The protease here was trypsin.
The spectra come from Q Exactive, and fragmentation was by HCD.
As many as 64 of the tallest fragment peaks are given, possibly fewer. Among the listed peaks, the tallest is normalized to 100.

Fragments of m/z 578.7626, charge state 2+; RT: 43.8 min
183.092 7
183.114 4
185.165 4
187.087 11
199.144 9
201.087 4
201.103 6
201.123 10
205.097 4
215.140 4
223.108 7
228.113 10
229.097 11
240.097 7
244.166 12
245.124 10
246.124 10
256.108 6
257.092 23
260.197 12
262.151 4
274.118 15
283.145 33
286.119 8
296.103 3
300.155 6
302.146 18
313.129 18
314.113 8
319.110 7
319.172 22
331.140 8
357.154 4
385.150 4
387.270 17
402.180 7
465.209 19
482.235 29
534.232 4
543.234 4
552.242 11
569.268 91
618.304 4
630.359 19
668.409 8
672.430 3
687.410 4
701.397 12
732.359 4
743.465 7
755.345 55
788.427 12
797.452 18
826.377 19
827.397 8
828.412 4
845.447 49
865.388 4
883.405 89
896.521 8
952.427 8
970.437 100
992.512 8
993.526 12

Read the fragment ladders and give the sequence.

The precursor at m/z 578.7626 with charge 2+ has a neutral mass of 1155.511 Da.

y fragments, read from the C-terminus, starting with one water and one proton (19.018):
y2 262.151: +243.133 = a gap, perhaps D + K, or R + S
y3 319.172: +57.021 = G
y4 482.235: +163.063 = Y
y5 569.268: +87.033 = S
y6 755.345: +186.077 = W
y7 826.377: +71.032 = A
y8 883.405: +57.028 = G
y9 970.437: +87.032 = S
From the last y ion to the intact peptide (MH+): 186.08 = W

For the b series, read from the N-terminus and start from a proton (1.007):
b2 274.118: +273.111 = a gap, perhaps C(+57.02) + L/I, or S + W
b3 331.140: +57.022 = G
b4 402.180: +71.040 = A

The steps fix WSGAWSYG<gap 243.133>, where a mass stands for residues that they leave open.

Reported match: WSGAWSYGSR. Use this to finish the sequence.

Gap 243.133 -> SR (243.133)
Whole peptide: calculated 1155.510 Da, measured 1155.511.

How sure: 99%
Fragment assignments: [(245.124, "y(2)-NH3"), (246.124, "a(2)"), (256.108, "b(2)-H2O"), (262.151, "y(2)"), (274.118, "b(2)"), (302.146, "y(3)-NH3"), (313.129, "b(3)-H2O"), (319.172, "y(3)"), (331.140, "b(3)"), (402.180, "b(4)"), (465.209, "y(4)-NH3"), (482.235, "y(4)"), (552.242, "y(5)-NH3"), (569.268, "y(5)"), (755.345, "y(6)"), (826.377, "y(7)"), (865.388, "y(8)-H2O"), (883.405, "y(8)"), (952.427, "y(9)-H2O"), (970.437, "y(9)")]
Probable co-eluting peptide: KGVQALAEVLK [z=2] - y(2) 260.197, b(7) 668.409, y(6) 672.430, y(7) 743.465, b(8) 797.452, b(9) 896.521